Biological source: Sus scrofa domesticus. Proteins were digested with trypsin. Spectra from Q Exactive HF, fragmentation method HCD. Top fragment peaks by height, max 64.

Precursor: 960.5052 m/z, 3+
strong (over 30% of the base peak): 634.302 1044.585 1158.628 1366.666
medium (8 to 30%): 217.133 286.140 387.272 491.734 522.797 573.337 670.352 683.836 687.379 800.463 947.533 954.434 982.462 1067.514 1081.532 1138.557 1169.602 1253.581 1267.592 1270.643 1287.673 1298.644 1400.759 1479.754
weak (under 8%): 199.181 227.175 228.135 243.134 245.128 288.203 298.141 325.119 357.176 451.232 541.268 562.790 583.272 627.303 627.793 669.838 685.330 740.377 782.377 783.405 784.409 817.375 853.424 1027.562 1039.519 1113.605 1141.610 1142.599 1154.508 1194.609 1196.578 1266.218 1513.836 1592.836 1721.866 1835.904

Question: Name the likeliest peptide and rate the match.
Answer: LGDPAEYAHLAQ(deam)VIIENPFLNGEVIR (firm)

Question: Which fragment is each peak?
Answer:
- internal-II-CO, 199.181
- internal-PF-CO, 217.133
- internal-II, 227.175
- internal-LN, 228.135
- internal-IE, 243.134
- internal-PF, 245.128
- b3, 286.140
- y2, 288.203
- internal-PAE, 298.141
- internal-IEN, 357.176
- y3, 387.272
- internal-HLAQ(deam), 451.232
- y9^2+, 522.797
- y5, 573.337
- b6, 583.272
- b12^2+, 634.302
- y6-NH3, 670.352
- b13^2+, 683.836
- y6, 687.379
- b14^2+, 740.377
- y7, 800.463
- b8, 817.375
- y8, 947.533
- b9, 954.434
- y9-NH3, 1027.562
- a10, 1039.519
- y9, 1044.585
- b10, 1067.514
- b11, 1138.557
- y10-NH3, 1141.610
- y10, 1158.628
- b12, 1267.592
- y11-NH3, 1270.643
- y11, 1287.673
- b13, 1366.666
- y12, 1400.759
- b14, 1479.754
- y13, 1513.836
- b15, 1592.836
- b16, 1721.866

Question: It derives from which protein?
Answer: 3-hydroxyacyl-CoA dehydrogenase type-2 (HSD17B10, A0A8D1WB63), residues 259 to 284.

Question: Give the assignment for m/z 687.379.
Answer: The annotation at m/z 687.379 is y6, which stands for the last 6 residues (NGEVIR), charge 1+.

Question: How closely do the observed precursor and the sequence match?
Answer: The computed m/z is 960.5028; the error is therefore +2.5 ppm.